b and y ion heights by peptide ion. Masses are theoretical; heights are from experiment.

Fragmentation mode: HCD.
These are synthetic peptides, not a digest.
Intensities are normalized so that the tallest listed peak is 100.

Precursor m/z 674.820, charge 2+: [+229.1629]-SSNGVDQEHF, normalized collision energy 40
166.086 2 y1
303.145 68 y2
317.202 17 b1
404.234 8 b2
432.188 5 y3
518.277 14 b3
575.299 62 b4
592.281 4 b9^2
674.367 39 b5
789.394 100 b6
917.453 48 b7
1046.495 32 b8

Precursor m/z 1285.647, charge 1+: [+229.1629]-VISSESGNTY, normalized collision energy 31
283.129 1 y2
329.239 100 b1
442.323 90 b2
529.355 55 b3
541.225 2 y5
616.387 37 b4
745.429 91 b5
757.300 1 y7
832.461 50 b6
844.332 1 y8
889.483 32 b7
957.416 2 y9
1003.526 64 b8
1104.573 31 b9

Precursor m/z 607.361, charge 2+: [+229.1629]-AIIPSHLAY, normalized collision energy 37
182.081 2 y1
253.118 2 y2
301.207 4 b1
414.291 19 b2
424.763 35 b6^2
481.305 8 b7^2
503.261 1 y4
516.824 4 b8^2
527.375 60 b3
624.428 4 b4
687.346 2 y6
711.460 100 b5
848.519 6 b6

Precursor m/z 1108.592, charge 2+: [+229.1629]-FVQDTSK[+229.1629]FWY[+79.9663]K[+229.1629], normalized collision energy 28
376.276 20 y1
377.239 20 b1
476.307 21 b2
604.366 20 b3
619.305 19 y2
719.393 100 b4
749.399 25 y7^2
805.385 25 y3
820.440 14 b5
907.472 11 b6
920.476 18 y10^2
920.957 24 b10^2
952.453 17 y4
1264.730 10 b7
1309.711 6 y5
1411.799 10 b8
1497.791 24 y7
1612.818 5 y8

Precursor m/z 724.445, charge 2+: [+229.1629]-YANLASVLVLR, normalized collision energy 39
175.119 100 y1
288.203 5 y2
387.271 4 y3
393.234 23 b1
464.271 10 b2
500.355 3 y4
578.314 18 b3
599.424 2 y5
686.456 6 y6
691.398 11 b4
757.493 9 y7
762.435 10 b5
849.467 17 b6
870.577 5 y8
948.535 13 b7
984.620 8 y9
1055.657 19 y10
1061.619 14 b8
1160.688 4 b9

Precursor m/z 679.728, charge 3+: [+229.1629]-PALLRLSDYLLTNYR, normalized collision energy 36
175.119 26 y1
338.182 6 y2
390.768 14 b5^2
398.260 10 b2
447.310 2 b6^2
452.225 3 y3
490.826 3 b7^2
511.344 23 b3
548.340 90 b8^2
553.273 13 y4
624.428 10 b4
629.871 15 b9^2
666.357 23 y5
686.414 28 b10^2
742.956 17 b11^2
763.920 2 y12^2
779.441 14 y6
793.479 9 b12^2
820.462 3 y13^2
850.501 12 b13^2
855.981 4 y14^2
932.033 12 b14^2
942.504 100 y7
1057.531 8 y8
1095.672 2 b8
1144.563 13 y9
1257.647 12 y10
1371.820 3 b10

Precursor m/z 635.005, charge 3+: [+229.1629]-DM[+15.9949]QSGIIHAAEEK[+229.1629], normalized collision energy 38
345.197 31 b1
376.276 78 y1
457.251 28 y6^2
492.233 10 b2
505.318 52 y2
513.793 2 y7^2
564.289 9 b8^2
598.845 1 y9^2
599.808 3 b9^2
620.291 9 b3
634.361 46 y3
642.361 1 y10^2
705.398 100 y4
706.391 29 y11^2
764.345 66 b5
776.435 97 y5
877.429 54 b6
913.494 25 y6
990.513 28 b7
1026.578 4 y7

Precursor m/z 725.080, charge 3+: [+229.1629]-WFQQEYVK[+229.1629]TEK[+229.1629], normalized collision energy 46
376.276 53 y1
416.250 100 b1
482.316 7 y4^2
505.318 29 y2
531.850 4 y5^2
563.318 56 b2
606.366 52 y3
613.381 6 y6^2
677.903 3 y7^2
691.377 48 b3
741.932 2 y8^2
784.437 2 b8^2
805.961 1 y9^2
819.435 34 b4
879.496 2 y10^2
948.478 52 b5
963.624 16 y4
1062.692 7 y5
1111.541 25 b6
1210.609 13 b7
1225.756 4 y6
1354.798 3 y7
1482.857 1 y8

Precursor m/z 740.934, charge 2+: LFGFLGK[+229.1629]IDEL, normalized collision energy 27
132.102 2 y1
261.160 26 b2
318.181 40 b3
376.171 5 y3
452.271 2 y6^2
465.250 25 b4
489.255 7 y4
496.810 16 b7^2
508.813 14 y7^2
553.352 11 b8^2
578.334 10 b5
582.347 12 y8^2
610.866 30 b9^2
675.387 21 b10^2
684.392 20 y10^2
846.513 11 y5
903.535 100 y6
992.613 11 b7
1016.619 49 y7
1105.697 6 b8
1163.687 8 y8
1220.724 41 b9

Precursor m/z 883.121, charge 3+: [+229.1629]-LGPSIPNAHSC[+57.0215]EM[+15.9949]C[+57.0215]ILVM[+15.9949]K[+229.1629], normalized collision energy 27
343.254 54 b1
376.276 91 y1
400.276 20 b2
523.311 82 y2
558.822 55 b9^2
584.361 14 b4
602.338 75 b10^2
622.380 69 y3
682.353 32 b11^2
697.445 100 b5
735.464 79 y4
746.874 78 b12^2
820.392 43 b13^2
900.407 56 b14^2
908.540 21 b7
956.949 80 b15^2
975.959 43 y14^2
979.577 69 b8
1008.578 29 y6
1013.492 67 b16^2
1063.026 32 b17^2
1116.636 28 b9

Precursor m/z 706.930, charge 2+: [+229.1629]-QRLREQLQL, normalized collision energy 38
260.160 38 y2
358.229 35 b1
373.245 7 y3
392.261 52 b4^2
456.782 61 b5^2
514.330 23 b2
520.812 59 b6^2
528.320 8 y8^2
577.354 61 b7^2
641.383 100 b8^2
783.515 11 b4
786.447 28 y6
899.531 30 y7
912.558 10 b5
1040.616 8 b6
1055.632 7 y8

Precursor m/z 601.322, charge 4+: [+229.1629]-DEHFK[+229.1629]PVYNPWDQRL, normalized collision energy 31
288.203 2 y2
306.153 14 b3^2
345.197 10 b1
372.547 56 b5^3
379.687 11 b4^2
404.897 12 b6^3
407.714 54 y6^2
416.262 42 y3
437.920 47 b7^3
464.735 3 y7^2
474.240 13 b2
492.275 19 b8^3
530.289 60 b9^3
531.289 36 y4
558.316 100 b5^2
562.640 10 b10^3
606.843 2 b6^2
611.299 15 b3
644.328 2 y10^2
656.377 21 b7^2
663.009 2 b12^3
717.368 23 y5
737.908 18 b8^2
758.367 2 b4
794.930 50 b9^2
814.421 51 y6
822.957 4 y11^2
928.464 7 y7
1091.527 5 y8
1287.648 2 y10

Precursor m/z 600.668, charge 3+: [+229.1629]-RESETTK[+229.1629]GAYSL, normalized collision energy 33
132.102 34 y1
193.639 7 b1^2
219.134 100 y2
258.161 22 b2^2
301.677 7 b3^2
366.198 41 b4^2
382.197 15 y3
386.271 2 b1
416.722 10 b5^2
467.246 7 b6^2
645.875 29 b7^2
674.385 22 b8^2
709.904 83 b9^2
731.389 2 b4
791.435 66 b10^2
834.951 17 b11^2
867.514 7 y6
968.561 5 y7
1069.609 7 y8
1285.684 2 y10